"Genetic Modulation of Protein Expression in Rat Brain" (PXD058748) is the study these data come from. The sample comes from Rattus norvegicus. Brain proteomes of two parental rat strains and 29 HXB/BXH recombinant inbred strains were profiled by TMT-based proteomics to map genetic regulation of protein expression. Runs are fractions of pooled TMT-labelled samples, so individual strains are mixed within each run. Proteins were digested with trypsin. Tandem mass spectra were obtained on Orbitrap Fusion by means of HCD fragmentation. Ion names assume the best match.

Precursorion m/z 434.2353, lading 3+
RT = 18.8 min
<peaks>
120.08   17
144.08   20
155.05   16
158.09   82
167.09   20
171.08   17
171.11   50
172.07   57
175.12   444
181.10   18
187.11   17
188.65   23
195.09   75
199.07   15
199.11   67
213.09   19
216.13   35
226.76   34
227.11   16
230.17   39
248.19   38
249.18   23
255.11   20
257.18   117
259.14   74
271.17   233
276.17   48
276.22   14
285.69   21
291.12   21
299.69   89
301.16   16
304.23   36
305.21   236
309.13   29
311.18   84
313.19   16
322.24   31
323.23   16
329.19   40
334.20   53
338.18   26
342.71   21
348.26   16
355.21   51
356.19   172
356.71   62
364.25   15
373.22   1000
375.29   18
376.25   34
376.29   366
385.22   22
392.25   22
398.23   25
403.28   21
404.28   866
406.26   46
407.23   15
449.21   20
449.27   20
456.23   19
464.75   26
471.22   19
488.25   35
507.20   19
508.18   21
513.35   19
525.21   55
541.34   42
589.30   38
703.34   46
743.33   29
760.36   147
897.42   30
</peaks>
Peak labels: 175.12 (y1 +R); 276.17 (y2 +T); 373.22 (y3 +P); 187.11 (y3²⁺); 488.25 (y4 +D); 589.30 (y5 +T); 703.34 (y6 +N); 760.36 (y7 +G); 897.42 (y8 +H); 449.21 (y8²⁺); 404.28 (b1 +(+304.21)-V); 541.34 (b2 +H); 271.17 (b2²⁺); 299.69 (b3²⁺ +G); 356.71 (b4²⁺ +N); 407.23 (b5²⁺ +T); 464.75 (b6²⁺ +D); 158.09 (y1-NH3); 259.14 (y2-NH3); 355.21 (y3-H2O); 356.19 (y3-NH3); 471.22 (y4-NH3); 743.33 (y7-NH3); 398.23 (b5-H2O²⁺); 456.23 (b6-NH3²⁺); 376.29 (a1); 513.35 (a2); 144.08 (GN-CO internal); 167.09 (HG-CO internal); 171.11 (PT-CO internal); 172.07 (GN internal); 181.10 (PT-H2O internal); 195.09 (HG internal); 199.11 (PT internal); 213.09 (DP internal); 309.13 (HGN internal); 305.21 (intact tag)
Proposed peptides:
1. (+304.21)-VHGNTDPTR - 0.99
PTMs: a TMTpro tag on the N-terminus
Molecular formula: C48[13C]7H90N16[15N]2O18
Calculated monoisotopic mass: 1299.6856 Da
Matched intensity: 81%
Bonds covered: 8 of 8
Source protein: U5 small nuclear ribonucleoprotein TSSC4 (Tssc4, Q5XIB1)
Residues: 137-145
Observed mass: 1299.684 Da
Stretches of unproven order: none